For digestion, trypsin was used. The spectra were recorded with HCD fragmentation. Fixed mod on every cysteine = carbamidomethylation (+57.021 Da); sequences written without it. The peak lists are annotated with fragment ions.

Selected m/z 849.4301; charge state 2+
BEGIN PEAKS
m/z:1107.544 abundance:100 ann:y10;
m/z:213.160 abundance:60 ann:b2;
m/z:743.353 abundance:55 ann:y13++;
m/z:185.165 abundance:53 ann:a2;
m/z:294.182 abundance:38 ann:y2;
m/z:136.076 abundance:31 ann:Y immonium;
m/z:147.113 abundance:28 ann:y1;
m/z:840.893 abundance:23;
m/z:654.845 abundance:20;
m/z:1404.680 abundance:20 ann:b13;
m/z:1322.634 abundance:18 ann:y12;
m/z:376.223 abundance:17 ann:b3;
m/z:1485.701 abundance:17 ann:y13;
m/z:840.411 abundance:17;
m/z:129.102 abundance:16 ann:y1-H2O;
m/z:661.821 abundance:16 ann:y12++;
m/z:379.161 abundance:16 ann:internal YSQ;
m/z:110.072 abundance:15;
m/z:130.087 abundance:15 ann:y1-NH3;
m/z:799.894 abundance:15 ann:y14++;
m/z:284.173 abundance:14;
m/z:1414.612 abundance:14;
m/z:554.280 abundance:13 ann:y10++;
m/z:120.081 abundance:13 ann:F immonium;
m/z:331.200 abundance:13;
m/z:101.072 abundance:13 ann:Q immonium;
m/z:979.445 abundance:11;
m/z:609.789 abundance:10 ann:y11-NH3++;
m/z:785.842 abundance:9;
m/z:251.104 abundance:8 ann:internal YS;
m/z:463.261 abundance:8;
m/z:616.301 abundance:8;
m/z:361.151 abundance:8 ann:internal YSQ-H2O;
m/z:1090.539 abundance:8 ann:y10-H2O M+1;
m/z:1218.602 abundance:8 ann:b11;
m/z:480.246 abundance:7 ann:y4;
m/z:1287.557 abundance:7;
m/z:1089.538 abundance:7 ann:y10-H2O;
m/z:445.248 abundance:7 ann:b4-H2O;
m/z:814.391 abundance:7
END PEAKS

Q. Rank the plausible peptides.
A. VIYSQPSARSEGEFK
Estimated probability: 99%

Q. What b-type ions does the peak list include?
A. b2, b3, b11 and b13.